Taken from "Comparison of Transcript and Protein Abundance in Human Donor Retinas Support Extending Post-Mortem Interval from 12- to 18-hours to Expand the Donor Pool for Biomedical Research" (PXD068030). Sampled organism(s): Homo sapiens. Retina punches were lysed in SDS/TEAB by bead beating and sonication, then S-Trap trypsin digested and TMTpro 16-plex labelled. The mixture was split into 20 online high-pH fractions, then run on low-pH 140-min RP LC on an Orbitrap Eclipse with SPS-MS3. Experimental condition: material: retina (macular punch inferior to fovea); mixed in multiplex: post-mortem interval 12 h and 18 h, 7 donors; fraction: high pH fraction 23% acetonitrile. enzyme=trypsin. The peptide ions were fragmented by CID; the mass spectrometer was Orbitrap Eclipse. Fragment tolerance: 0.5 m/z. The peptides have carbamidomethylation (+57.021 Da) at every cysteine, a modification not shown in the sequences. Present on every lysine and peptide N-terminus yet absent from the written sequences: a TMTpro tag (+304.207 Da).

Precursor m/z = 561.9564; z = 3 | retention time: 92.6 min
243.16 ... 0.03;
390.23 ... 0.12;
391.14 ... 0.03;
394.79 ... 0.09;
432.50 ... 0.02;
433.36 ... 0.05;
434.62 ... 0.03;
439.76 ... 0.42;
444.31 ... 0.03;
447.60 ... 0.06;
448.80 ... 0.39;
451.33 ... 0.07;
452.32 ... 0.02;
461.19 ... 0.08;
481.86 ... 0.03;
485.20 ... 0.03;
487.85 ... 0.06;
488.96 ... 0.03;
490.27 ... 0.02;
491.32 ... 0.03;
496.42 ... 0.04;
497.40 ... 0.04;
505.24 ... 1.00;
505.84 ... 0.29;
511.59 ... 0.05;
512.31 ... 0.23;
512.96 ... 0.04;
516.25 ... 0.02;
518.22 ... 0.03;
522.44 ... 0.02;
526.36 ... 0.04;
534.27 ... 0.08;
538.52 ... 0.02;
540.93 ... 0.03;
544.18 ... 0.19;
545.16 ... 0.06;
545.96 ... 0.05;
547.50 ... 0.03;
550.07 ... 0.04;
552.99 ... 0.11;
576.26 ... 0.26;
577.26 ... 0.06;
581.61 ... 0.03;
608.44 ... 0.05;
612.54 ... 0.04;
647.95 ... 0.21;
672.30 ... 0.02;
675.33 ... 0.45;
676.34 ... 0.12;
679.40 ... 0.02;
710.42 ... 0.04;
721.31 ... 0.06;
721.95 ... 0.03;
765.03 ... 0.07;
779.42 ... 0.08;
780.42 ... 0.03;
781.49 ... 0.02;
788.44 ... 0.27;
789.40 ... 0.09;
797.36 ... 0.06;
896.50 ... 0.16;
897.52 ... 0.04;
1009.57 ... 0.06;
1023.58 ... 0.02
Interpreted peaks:
mz,ion
243.16,y2 +SH
390.23,y3 +F
461.19,y4 +A
576.26,y5 +D
675.33,y6 +V
788.44,y7 +L
394.79,y7++
487.85,y9++ +SV
710.42,b3 +EFE
797.36,b4 +S
896.50,b5 +V
448.80,b5++
1009.57,b6 +L
505.24,b6++
647.95,b9++ +VDA
779.42,b4-H2O
391.14,y3 M+1
577.26,y5 M+1
676.34,y6 M+1
780.42,b4-H2O M+1
789.40,y7 M+1
897.52,b5 M+1
Peptide matches:
1. EFESVLVDAFSH, high, 99%
Modifications: only the fixed ones
Elemental formula: C71[13C]7H115N15[15N]2O24
Monoisotopic mass: 1682.8476 Da
Precursor error: -0.2 ppm
Bonds covered: 8 of 11
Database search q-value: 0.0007
Taxon: Homo sapiens
Neutral mass: 1682.847 Da
Cleavage: one end was not made by the enzyme
Order taken from the database: E1-E3, S11-H12